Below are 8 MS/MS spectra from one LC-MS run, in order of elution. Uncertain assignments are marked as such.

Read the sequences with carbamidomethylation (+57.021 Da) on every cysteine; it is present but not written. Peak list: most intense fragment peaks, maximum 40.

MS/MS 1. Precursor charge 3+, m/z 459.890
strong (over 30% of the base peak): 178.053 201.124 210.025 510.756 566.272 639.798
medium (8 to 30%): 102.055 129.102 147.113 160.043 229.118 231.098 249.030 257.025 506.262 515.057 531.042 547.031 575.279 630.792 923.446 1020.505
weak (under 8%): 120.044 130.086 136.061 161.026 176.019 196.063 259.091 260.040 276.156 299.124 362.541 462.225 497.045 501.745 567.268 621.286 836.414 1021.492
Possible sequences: {"VEEPSSKDVMEK": "very high, 99%"}
Peak identities:
102.055,immonium E
129.102,y1-18
130.086,y1-17
147.113,y1
201.124,a2
229.118,b2
231.098,internal EE-28
259.091,internal EE
276.156,y2
462.225,y8(2+)
501.745,y9-18(2+)
506.262,y4
510.756,y9(2+)
566.272,y10-18(2+)
575.279,y10(2+)
621.286,y5
630.792,y11-18(2+)
639.798,y11(2+)
836.414,y7
923.446,y8
1020.505,y9

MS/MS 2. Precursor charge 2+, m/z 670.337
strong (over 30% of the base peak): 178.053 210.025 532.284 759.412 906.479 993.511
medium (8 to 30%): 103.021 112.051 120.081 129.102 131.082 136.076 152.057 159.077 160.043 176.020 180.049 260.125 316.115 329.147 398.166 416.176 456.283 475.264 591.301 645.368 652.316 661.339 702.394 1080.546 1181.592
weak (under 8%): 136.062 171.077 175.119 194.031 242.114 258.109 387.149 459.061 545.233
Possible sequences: {"SATSSFGGLGGGSVR": "very high, 99%"}
Peak identities:
120.081,immonium F
131.082,a2
159.077,b2
175.119,y1
242.114,b3-18
260.125,b3
329.147,b4-18
416.176,b5-18
475.264,y5
532.284,y6
591.301,y13(2+)
645.368,y7
702.394,y8
759.412,y9
906.479,y10
993.511,y11
1080.546,y12
1181.592,y13

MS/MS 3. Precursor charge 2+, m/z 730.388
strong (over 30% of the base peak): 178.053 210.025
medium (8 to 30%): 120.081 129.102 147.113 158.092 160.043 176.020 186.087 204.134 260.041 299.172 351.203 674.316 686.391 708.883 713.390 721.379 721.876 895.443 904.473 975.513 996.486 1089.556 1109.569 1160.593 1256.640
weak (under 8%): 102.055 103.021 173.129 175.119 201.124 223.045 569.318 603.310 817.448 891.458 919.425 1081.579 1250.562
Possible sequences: {"NAIANASTLAEVER at M+1": "moderate, 75%", "anything else": "very low, 25%"}
Peak identities:
102.055,immonium E
158.092,a2
175.119,y1
186.087,b2
299.172,b3
603.310,y5
817.448,y7
904.473,y8
975.513,y9
1089.556,y10
1160.593,y11
1256.640,y12-17

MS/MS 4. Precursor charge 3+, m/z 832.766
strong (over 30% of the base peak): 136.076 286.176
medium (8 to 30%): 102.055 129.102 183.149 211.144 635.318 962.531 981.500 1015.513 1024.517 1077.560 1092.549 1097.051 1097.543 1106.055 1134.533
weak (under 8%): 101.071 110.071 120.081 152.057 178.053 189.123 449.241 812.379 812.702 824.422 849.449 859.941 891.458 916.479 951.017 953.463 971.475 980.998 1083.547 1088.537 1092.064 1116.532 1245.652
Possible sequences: {"VSPDHVTLLDPASKEELESYPLG": "very high, 99%"}
Peak identities:
102.055,immonium E
110.071,immonium H
136.076,immonium Y
183.149,internal PL-28
189.123,y2
211.144,internal PL
286.176,y3
449.241,y4
635.318,b6
824.422,y15(2+)
849.449,b8
859.941,b16(2+)
916.479,b17(2+)
962.531,b9
980.998,b18(2+)
981.500,b18(2+) isotope
1015.513,b19-18(2+)
1024.517,b19(2+)
1077.560,b10
1097.051,b20-18(2+)
1097.543,b20-17(2+)
1106.055,b20(2+)
1245.652,b12

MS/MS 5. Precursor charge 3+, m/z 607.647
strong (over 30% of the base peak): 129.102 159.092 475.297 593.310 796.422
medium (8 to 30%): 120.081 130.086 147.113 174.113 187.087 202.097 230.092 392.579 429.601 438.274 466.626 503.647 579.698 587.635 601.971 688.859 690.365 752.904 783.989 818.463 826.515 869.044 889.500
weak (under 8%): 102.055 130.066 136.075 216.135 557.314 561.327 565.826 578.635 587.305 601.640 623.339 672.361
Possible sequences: {"[Carbamyl]-WSKMDQLAKELTAEK": "high, 85%", "anything else": "very low, 15%"}
Peak identities:
102.055,immonium E
129.102,y1-18
130.086,y1-17
147.113,y1
159.092,immonium W
202.097,a1
216.135,internal SK
230.092,b1
557.314,y10-17(2+)
561.327,y5
565.826,y10(2+)
601.640,precursor-18(3+)
601.971,precursor-17(3+)
623.339,y11(2+)
672.361,y6-18
688.859,y12(2+)
690.365,y6
752.904,y13(2+)
796.422,y14(2+)
818.463,y7
889.500,y8

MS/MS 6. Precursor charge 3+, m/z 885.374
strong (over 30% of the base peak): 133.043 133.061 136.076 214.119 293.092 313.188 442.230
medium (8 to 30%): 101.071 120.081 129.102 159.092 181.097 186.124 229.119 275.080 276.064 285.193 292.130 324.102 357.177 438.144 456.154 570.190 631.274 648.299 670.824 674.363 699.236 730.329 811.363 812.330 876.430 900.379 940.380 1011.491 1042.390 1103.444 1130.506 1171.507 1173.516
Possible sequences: {"[Carbamyl]-GIVEQCCTSICSLYQLENYCN": "high, 85%", "anything else": "very low, 15%"}
Peak identities:
101.071,immonium Q
133.043,immonium C(cam)
133.061,y1
136.076,immonium Y
186.124,a2
214.119,b2
229.119,internal VE
275.080,y2-18
276.064,y2-17
285.193,a3
292.130,internal YQ
293.092,y2
313.188,b3
324.102,internal YC
357.177,internal VEQ
438.144,y3-18
442.230,b4
456.154,y3
570.190,y4
699.236,y5
730.329,b6
812.330,y6
940.380,y7
1103.444,y8
1173.516,b10-18

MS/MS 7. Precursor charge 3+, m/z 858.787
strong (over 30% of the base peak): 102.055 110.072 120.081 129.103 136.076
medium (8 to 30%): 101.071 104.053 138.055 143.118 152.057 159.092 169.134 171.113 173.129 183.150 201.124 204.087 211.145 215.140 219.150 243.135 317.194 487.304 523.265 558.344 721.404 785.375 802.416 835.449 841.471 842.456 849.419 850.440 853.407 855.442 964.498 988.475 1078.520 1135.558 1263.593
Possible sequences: {"AVSSAIAQLLGEVAQGNENYAGIAAR at M+1": "high, 85%", "anything else": "very low, 15%"}
Peak identities:
101.071,immonium Q
102.055,immonium E
136.076,immonium Y
143.118,a2
171.113,b2
317.194,y3
487.304,y5
558.344,y6
721.404,y7
835.449,y8
841.471,b9
964.498,y9
1078.520,y10
1135.558,y11
1263.593,y12

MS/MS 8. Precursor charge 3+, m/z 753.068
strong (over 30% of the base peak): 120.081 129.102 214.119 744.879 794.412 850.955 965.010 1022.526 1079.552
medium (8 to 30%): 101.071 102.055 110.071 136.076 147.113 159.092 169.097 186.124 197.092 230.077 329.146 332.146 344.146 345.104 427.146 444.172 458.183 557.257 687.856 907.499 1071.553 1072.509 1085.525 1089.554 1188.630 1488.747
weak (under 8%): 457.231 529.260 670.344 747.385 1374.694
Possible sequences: {"VNDDIIVNWVN[Deamidated]ETLREAKK": "low, 45%", "VNDDIIVN[Deamidated]WVNETLREAKK": "very low, 35%", "anything else": "very low, 20%"}
These differ only in where the modification sits.
Peak identities for the first candidate:
102.055,immonium E
129.102,y1-18
147.113,y1
159.092,immonium W
186.124,a2
197.092,b2-17
214.119,b2
230.077,internal ND
329.146,b3
344.146,internal DDI
345.104,internal NDD
427.146,b4-17
444.172,b4
457.231,internal DDII
458.183,internal NDDI
529.260,a5
557.257,b5
670.344,b6
744.879,y12(2+)
747.385,precursor-17(3+)
850.955,y14(2+)
907.499,y15(2+)
965.010,y16(2+)
1022.526,y17(2+)
1079.552,y18(2+)

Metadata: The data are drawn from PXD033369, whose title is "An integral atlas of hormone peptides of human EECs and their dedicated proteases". The sample under study is from Homo sapiens. Conditions of this sample: genotype: CPE knockout. The proteins underwent trypsin digestion. The experiment used Orbitrap Exploris 480 as its mass spectrometer.